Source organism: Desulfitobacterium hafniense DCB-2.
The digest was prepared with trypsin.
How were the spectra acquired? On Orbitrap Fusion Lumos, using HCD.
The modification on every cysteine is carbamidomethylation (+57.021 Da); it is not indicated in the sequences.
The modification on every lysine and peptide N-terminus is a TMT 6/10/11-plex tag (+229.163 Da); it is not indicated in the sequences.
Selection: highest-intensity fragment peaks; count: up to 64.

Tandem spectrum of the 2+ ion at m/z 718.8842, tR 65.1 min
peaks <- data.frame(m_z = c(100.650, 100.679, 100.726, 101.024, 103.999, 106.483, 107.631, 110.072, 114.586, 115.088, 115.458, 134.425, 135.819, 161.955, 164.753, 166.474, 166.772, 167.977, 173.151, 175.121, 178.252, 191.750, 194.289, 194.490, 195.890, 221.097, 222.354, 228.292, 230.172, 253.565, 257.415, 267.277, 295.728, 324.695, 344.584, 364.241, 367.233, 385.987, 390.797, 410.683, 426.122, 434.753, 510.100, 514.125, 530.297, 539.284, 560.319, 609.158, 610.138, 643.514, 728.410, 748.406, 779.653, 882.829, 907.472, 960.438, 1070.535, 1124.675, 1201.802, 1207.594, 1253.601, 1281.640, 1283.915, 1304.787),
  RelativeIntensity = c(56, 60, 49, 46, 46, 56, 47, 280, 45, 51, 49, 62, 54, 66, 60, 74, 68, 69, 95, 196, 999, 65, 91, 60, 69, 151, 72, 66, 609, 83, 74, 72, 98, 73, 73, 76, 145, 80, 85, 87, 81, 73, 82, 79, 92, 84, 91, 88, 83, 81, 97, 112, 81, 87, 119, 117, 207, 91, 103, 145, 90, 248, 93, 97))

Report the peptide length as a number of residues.
It has 10 residues.

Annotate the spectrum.
- y1+ +R, 175.12
- y5+, 560.32
- y8+ +FAE, 907.47
- y9+ +Y, 1070.54
- b1+ +H, 367.23
- b2+ +Y, 530.30
- b4+ +FA, 748.41
- immonium H, 110.07
- intact tag, 230.17

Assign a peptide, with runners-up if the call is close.
#1 HYFAEGITNR, high, 99%

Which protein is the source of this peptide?
ATPase (Dhaf_4737, B8FYY0), residues 9 to 18.

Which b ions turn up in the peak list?
b1, b2 and b4.

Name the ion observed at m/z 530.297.
Peak at m/z 530.297, assigned b2+: the first 2 residues (HY), charge 1+.

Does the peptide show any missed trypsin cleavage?
No, none.